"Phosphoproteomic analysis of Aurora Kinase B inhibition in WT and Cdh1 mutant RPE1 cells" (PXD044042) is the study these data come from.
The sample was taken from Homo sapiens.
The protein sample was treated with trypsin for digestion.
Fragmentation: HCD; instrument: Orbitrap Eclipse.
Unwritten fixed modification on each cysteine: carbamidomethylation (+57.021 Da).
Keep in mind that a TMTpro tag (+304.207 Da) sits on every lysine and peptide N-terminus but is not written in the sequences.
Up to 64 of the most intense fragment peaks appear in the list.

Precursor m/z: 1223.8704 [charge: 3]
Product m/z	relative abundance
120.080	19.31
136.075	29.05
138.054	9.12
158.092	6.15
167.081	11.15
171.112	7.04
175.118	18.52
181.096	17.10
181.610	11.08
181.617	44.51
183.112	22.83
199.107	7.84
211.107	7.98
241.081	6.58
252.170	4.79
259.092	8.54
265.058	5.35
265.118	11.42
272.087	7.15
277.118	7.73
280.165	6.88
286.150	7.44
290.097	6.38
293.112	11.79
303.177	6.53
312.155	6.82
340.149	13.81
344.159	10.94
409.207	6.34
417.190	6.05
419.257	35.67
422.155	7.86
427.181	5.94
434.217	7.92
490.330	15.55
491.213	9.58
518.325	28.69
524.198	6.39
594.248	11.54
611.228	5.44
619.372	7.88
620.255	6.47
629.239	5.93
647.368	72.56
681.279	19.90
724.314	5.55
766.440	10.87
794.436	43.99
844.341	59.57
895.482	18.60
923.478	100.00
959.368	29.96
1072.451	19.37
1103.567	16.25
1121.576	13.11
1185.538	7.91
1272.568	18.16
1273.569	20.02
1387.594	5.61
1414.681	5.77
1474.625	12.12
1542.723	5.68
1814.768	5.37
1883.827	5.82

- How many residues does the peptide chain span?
  Number of residues: 27.

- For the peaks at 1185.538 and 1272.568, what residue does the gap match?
  The gap comes to 87.030. The residue that fits is serine (S), residue mass 87.032.

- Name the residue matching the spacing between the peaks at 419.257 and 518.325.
  Observed difference: 99.068. Matching residue: valine (V). Residue mass: 99.068.

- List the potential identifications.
  1) NVEFEPTYEEFPS[+79.9663]LESDSLLDYSCMQR (probable, 95%)

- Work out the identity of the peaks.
  923.48 is b5, 647.37 is b3, 844.34 is y6, 794.44 is b4, 419.26 is b1, 959.37 is y7, 136.08 is imm. Y, 518.33 is b2, 1273.57 is y10 M+1, 681.28 is y5, 1072.45 is y8, 120.08 is imm. F, 895.48 is a5, 175.12 is y1, 1272.57 is y10, 181.10 is int(PT-H2O), 1103.57 is b7-H2O, 490.33 is a2, 1121.58 is b7, 1474.63 is y12, 293.11 is int(YE), 594.25 is y4, 265.12 is int(TY), 766.44 is a4, 491.21 is int(EPTY), 259.09 is int(EE), 434.22 is y3, 1185.54 is y9, 619.37 is a3, 422.16 is int(YEE), 199.11 is int(PT), 277.12 is int(EF), 286.15 is y2-NH3, 272.09 is int(SDS-H2O), 171.11 is int(PT-CO), 241.08 is int(EE-H2O), 303.18 is y2, 620.26 is int(PTYEE), 290.10 is int(SDS), 158.09 is y1-NH3, 417.19 is y3-NH3, 1542.72 is b10, 1387.59 is y11, 265.06 is int(PS[+79.9663])

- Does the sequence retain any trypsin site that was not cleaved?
  There are none.